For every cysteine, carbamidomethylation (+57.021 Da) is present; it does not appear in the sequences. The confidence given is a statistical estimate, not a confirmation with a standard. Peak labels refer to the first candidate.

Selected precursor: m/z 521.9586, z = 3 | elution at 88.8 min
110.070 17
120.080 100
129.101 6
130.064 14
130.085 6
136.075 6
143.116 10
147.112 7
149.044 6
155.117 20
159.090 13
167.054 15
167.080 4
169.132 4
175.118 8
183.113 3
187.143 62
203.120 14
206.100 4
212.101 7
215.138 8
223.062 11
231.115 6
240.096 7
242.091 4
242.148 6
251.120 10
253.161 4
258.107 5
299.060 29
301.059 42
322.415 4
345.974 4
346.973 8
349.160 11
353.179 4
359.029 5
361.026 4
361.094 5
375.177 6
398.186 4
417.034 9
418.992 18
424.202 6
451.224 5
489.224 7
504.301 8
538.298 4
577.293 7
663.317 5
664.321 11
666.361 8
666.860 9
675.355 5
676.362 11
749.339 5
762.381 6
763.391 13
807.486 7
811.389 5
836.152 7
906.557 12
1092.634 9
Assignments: y1 (147.112); y4 (538.298); y6 (807.486); y7 (906.557); y8 (1092.634); b2 (215.138); y1-H2O (129.101); y1-NH3 (130.085); y10-H2O++ (666.361); y10-NH3++ (666.860); a2 (187.143); immonium F (120.080); immonium W (159.090)
Best candidate: TLQEWVLRPFFK
Reliability: 0.99
Modified residues: none; Elemental formula: C77H114N18O17; Monoisotopic mass: 1562.8609 Da; Precursor error: -4.4 ppm; Intensity explained: 36%; Cleavages seen: 6 of 11; Protein match: Cation efflux system protein CzcA (czcA, A0A0K2GHG2); Position in protein: 166-177; Organism: Nitrospira moscoviensis; Residues whose order the peaks leave open: T1-L2, Q3-E4, L7-R8, P9-F11

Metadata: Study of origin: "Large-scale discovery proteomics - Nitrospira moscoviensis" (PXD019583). Taxon: Nitrospira moscoviensis. Sample conditions: run type: fraction series; strain: M-1; genome: NZ_CP011801.1; material: cells; medium: NOB mineral salts medium with nitrite; setting: membrane bioreactor, steady state; extract: soluble protein fraction, high pH reversed-phase fractionated; fraction: high pH fraction 8. The enzyme used for digestion was trypsin. Instrument = Q Exactive.